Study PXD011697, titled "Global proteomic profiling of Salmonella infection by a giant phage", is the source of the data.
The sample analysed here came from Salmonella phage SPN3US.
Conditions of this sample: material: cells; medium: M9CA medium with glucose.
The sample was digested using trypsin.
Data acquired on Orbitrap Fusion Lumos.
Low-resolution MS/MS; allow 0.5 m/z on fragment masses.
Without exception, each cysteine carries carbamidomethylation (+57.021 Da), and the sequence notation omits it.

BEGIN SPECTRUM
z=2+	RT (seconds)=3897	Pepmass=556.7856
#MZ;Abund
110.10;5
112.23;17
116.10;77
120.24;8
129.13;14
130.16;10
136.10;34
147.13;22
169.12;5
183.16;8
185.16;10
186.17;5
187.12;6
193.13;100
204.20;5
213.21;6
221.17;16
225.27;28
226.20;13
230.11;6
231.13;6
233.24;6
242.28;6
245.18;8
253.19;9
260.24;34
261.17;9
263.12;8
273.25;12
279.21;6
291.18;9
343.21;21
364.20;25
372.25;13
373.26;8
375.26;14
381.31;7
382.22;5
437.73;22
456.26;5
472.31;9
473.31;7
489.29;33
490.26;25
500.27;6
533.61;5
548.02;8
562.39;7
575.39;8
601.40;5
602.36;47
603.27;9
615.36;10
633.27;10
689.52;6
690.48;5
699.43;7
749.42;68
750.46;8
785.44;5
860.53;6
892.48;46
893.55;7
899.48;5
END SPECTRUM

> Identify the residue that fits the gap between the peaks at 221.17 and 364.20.
It works out to 143.03, which fits glutamate (E) with methylation (residue mass 143.06).

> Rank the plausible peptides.
GYE[+14.0157]FINDIK
Match probability: 0.90

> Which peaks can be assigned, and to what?
120.24: immonium F, 129.13: y1-H2O, 136.10: immonium Y, 147.13: y1, 193.13: a2, 221.17: b2, 242.28: y2-H2O, 245.18: y4^2, 260.24: y2, 364.20: b3, 375.26: y3, 472.31: y4-NH3, 489.29: y4, 548.02: p-H2O^2, 602.36: y5, 603.27: y5 M+1, 749.42: y6, 750.46: y6 M+1, 892.48: y7, 893.55: y7 M+1